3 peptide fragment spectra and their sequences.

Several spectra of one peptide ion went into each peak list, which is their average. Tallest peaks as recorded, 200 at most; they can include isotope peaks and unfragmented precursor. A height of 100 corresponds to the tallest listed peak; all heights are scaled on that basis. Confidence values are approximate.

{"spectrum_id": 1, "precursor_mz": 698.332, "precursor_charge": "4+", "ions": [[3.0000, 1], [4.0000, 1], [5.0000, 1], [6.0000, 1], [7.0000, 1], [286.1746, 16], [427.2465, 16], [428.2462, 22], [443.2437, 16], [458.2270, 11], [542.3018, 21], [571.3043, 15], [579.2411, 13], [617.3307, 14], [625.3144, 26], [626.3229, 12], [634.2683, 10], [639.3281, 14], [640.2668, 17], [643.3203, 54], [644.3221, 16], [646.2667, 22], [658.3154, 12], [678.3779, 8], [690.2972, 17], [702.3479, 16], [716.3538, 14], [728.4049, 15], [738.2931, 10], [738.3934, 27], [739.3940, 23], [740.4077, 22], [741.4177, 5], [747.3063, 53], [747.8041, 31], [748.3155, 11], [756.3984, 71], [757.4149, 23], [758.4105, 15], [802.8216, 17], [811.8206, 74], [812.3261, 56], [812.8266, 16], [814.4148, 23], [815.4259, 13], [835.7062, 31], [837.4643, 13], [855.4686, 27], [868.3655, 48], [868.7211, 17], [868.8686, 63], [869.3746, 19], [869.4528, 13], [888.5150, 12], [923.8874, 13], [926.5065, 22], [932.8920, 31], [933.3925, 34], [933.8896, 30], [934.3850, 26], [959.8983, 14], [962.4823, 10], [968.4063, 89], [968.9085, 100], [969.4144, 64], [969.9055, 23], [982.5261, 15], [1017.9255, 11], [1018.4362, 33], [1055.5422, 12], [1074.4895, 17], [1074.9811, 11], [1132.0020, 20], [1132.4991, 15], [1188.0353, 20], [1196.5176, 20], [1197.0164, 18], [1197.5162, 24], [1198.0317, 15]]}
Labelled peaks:
747.3063  y13^2
811.8206  y14^2
868.3655  y15^2
579.2411  y15^3
932.8920  y16^2
968.4063  y17^2
1017.9255  y18^2
1074.4895  y19^2
1132.0020  y20^2
1196.5176  y21^2
835.7062  y22^3
868.7211  y23^3
286.1746  b3
643.3203  b6
756.3984  b7
855.4686  b8
926.5065  b9
1055.5422  b10
738.2931  y13-H2O^2
802.8216  y14-H2O^2
923.8874  y16-H2O^2
959.8983  y17-NH3^2
1188.0353  y21-NH3^2
625.3144  b6-H2O
738.3934  b7-H2O
837.4643  b8-H2O
728.4049  a7
626.3229  b6-H2O 13C
644.3221  b6 13C
739.3940  b7-H2O 13C
740.4077  b7-H2O 13C2
741.4177  b7-H2O 13C3
747.8041  y13^2 13C
748.3155  y13^2 13C2
812.3261  y14^2 13C
812.8266  y14^2 13C2
868.8686  y15^2 13C
869.3746  y15^2 13C2
933.3925  y16^2 13C
933.8896  y16^2 13C2
934.3850  y16^2 13C3
968.9085  y17^2 13C
969.4144  y17^2 13C2
969.9055  y17^2 13C3
1074.9811  y19^2 13C
1132.4991  y20^2 13C
1197.0164  y21^2 13C
1197.5162  y21^2 13C2
1198.0317  y21^2 13C3
Assignment: SVVLEDLVAELEDDDDDKEDEAAKK, 90%
PTMs: none; Elemental formula: C116H188N28O51; Explained intensity: 78%; Residues whose order the peaks leave open: S1-V2, D13-K25

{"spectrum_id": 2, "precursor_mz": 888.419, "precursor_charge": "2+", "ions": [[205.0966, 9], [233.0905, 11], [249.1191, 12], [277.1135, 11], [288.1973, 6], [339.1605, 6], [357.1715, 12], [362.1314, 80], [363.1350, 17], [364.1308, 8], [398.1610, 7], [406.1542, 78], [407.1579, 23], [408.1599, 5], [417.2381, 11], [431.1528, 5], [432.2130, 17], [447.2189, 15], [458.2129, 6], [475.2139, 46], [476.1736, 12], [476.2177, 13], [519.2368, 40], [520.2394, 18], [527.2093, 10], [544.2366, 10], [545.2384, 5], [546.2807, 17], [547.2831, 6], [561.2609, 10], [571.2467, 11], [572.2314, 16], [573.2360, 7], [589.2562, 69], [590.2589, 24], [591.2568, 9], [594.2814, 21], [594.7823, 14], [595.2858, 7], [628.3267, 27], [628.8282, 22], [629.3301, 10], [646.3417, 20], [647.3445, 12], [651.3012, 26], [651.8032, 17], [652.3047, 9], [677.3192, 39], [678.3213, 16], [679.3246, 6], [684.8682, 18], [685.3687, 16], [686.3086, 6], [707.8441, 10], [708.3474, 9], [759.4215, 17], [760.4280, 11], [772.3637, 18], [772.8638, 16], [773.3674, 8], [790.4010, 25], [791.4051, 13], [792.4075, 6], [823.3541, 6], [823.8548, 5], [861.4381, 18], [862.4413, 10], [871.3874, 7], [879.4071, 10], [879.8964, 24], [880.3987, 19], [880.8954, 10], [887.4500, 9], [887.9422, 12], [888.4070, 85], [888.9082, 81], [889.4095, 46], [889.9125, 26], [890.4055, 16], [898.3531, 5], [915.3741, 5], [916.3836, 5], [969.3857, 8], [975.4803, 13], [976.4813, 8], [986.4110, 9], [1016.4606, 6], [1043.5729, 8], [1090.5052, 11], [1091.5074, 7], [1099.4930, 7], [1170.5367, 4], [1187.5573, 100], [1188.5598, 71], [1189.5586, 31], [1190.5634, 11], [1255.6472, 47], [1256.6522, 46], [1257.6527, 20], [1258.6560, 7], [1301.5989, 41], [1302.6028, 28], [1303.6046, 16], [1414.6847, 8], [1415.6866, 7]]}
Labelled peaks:
288.1973  y2
417.2381  y3
546.2807  y4
677.3192  y5
790.4010  y6
861.4381  y7
975.4803  y8
1090.5052  y9
1187.5573  y10
594.2814  y10^2
1301.5989  y11
651.3012  y11^2
1414.6847  y12
707.8441  y12^2
772.3637  y13^2
233.0905  b2
362.1314  b3
475.2139  b4
589.2562  b5
686.3086  b6
915.3741  b8
986.4110  b9
1099.4930  b10
1170.5367  y10-NH3
571.2467  b5-H2O
572.2314  b5-NH3
898.3531  b8-NH3
969.3857  b9-NH3
205.0966  a2
447.2189  a4
561.2609  a5
879.4071  precursor-H2O^2
879.8964  precursor-NH3^2
888.4070  precursor^2
339.1605  int EIN-H2O
357.1715  int EIN
398.1610  int PDNA
363.1350  b3 13C
476.2177  b4 13C
547.2831  y4 13C
573.2360  b5-NH3 13C
590.2589  b5 13C
591.2568  b5 13C2
594.7823  y10^2 13C
595.2858  y10^2 13C2
651.8032  y11^2 13C
652.3047  y11^2 13C2
678.3213  y5 13C
679.3246  y5 13C2
708.3474  y12^2 13C
772.8638  y13^2 13C
773.3674  y13^2 13C2
791.4051  y6 13C
792.4075  y6 13C2
862.4413  y7 13C
880.3987  precursor-NH3^2 13C
880.8954  precursor-NH3^2 13C2
888.9082  precursor^2 13C
889.4095  precursor^2 13C2
889.9125  precursor^2 13C3
916.3836  b8 13C
976.4813  y8 13C
1091.5074  y9 13C
1188.5598  y10 13C
1189.5586  y10 13C2
1190.5634  y10 13C3
1302.6028  y11 13C
1303.6046  y11 13C2
1415.6866  y12 13C
Assignment: TMEINPDNAIMEELR, 99%
PTMs: none; Elemental formula: C73H122N20O27S2; Explained intensity: 70%; Residues whose order the peaks leave open: T1-M2, L14-R15

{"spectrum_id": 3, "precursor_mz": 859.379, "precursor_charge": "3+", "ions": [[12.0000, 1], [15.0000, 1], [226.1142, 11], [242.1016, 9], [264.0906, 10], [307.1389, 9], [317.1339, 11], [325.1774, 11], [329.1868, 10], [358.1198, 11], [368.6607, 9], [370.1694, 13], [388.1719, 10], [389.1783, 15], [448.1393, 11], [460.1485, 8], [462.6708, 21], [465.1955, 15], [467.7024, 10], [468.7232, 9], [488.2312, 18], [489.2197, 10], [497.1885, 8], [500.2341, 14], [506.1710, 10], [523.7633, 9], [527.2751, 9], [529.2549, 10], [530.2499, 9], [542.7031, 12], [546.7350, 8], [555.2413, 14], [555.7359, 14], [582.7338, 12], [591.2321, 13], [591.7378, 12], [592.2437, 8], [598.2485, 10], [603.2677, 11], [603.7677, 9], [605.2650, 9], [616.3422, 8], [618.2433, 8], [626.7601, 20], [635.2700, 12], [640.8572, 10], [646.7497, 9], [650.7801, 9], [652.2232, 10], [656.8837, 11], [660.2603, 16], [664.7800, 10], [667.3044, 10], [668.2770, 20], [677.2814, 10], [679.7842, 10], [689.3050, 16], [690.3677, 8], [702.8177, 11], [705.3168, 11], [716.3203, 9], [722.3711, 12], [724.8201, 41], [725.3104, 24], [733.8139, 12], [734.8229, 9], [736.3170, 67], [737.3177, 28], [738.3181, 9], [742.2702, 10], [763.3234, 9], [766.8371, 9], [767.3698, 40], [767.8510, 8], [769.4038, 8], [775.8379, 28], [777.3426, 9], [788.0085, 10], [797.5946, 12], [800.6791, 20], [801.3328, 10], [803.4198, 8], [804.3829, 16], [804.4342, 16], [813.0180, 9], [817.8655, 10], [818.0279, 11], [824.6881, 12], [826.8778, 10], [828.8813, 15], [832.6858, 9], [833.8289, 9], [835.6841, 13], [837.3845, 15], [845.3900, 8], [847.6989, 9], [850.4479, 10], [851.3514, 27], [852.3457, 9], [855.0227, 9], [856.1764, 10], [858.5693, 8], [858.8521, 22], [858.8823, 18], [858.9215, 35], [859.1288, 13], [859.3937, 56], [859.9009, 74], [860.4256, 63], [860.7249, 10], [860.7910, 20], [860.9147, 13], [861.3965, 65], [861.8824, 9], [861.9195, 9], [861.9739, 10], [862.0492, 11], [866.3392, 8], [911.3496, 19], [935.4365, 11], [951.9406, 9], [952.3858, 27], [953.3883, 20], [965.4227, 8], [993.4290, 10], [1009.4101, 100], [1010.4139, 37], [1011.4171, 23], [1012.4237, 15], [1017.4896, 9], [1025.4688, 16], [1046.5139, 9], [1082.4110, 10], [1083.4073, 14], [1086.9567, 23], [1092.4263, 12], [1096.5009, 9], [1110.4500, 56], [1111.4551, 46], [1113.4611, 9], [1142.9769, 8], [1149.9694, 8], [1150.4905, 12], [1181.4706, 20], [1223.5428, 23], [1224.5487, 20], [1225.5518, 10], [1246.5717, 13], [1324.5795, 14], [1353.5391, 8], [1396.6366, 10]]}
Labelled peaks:
307.1389  y2
465.1955  y4
736.3170  y7
368.6607  y7^2
851.3514  y8
952.3858  y9
1009.4101  y10
1110.4500  y11
555.7359  y11^2
1223.5428  y12
1324.5795  y13
317.1339  b4
388.1719  b5
489.2197  b6
911.3496  b9
1082.4110  b11
1181.4706  b12
1353.5391  b14
467.7024  y9-H2O^2
1092.4263  y11-H2O
546.7350  y11-H2O^2
603.2677  y12-H2O^2
689.3050  y14-H2O^2
767.3698  y16-H2O^2
767.8510  y16-NH3^2
1149.9694  y23-H2O^2
1150.4905  y23-NH3^2
242.1016  b3-H2O
370.1694  b5-H2O
448.1393  int ATC[Carbamidomethyl]D
603.7677  y12-H2O^2 13C
737.3177  y7 13C
738.3181  y7 13C2
852.3457  y8 13C
953.3883  y9 13C
1010.4139  y10 13C
1011.4171  y10 13C2
1012.4237  y10 13C3
1083.4073  b11 13C
1111.4551  y11 13C
1224.5487  y12 13C
1225.5518  y12 13C2
Assignment: SATGATC[Carbamidomethyl]DFNGVATLTGTDPSSGTC[Carbamidomethyl]K, 99%
PTMs: carbamidomethylation on C7 and carbamidomethylation on C25; Elemental formula: C103H166N30O43S2; Explained intensity: 36%; Residues whose order the peaks leave open: S1-G4, C7-F9, N10-G11, P20-S22, G23-T24, C25-K26

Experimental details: The sample analysed here came from Zea mays. Fragmented by CID.